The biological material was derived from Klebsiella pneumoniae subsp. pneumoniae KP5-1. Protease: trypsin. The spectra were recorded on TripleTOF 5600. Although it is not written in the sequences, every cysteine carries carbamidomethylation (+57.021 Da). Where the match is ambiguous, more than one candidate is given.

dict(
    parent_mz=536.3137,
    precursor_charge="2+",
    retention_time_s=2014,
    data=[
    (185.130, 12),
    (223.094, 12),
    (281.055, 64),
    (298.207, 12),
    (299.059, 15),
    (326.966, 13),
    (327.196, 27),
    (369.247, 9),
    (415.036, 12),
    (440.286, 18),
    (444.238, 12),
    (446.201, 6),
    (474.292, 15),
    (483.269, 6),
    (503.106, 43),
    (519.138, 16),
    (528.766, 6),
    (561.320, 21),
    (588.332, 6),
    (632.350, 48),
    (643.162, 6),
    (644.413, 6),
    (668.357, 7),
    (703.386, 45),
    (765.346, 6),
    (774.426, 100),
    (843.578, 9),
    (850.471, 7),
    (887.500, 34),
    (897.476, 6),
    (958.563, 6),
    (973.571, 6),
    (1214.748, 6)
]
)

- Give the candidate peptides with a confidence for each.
  LAIAAASLWR
Est. probability: 0.99

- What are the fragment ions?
  774.426 (y7) | 632.350 (y5) | 703.386 (y6) | 887.500 (y8) | 561.320 (y4) | 440.286 (b5) | 474.292 (y3) | 185.130 (b2) | 298.207 (b3) | 369.247 (b4) | 958.563 (y9)

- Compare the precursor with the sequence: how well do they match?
  The computed m/z is 536.3191; the error is therefore -10.1 ppm.

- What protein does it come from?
  Periplasmic oligopeptide-binding protein OppA (oppA, A0A081LW21), residues 401 to 410; it is shared, with other genes numbering 4.